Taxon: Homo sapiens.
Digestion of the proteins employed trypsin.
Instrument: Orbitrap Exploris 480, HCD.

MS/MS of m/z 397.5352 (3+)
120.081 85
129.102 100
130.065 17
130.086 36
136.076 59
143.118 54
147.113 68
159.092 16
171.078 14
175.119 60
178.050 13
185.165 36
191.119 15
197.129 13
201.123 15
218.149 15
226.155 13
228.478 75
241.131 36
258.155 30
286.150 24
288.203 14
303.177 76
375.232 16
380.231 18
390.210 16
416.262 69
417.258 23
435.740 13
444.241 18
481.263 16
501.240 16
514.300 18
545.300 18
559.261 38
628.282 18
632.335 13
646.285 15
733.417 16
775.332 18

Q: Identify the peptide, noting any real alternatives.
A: TRWDSELQR, 99%

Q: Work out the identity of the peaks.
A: 175.119 (y1+), 303.177 (y2+), 416.262 (y3+), 545.300 (y4+), 632.335 (y5+), 258.155 (b2+), 444.241 (b3+), 559.261 (b4+), 646.285 (b5+), 775.332 (b6+), 286.150 (y2-NH3+), 241.131 (b2-NH3+), 628.282 (b5-H2O+), 159.092 (Imm-W)

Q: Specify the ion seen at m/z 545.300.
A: m/z: 545.300 | Ion: y4+ | Description: the last 4 residues (ELQR), charge 1+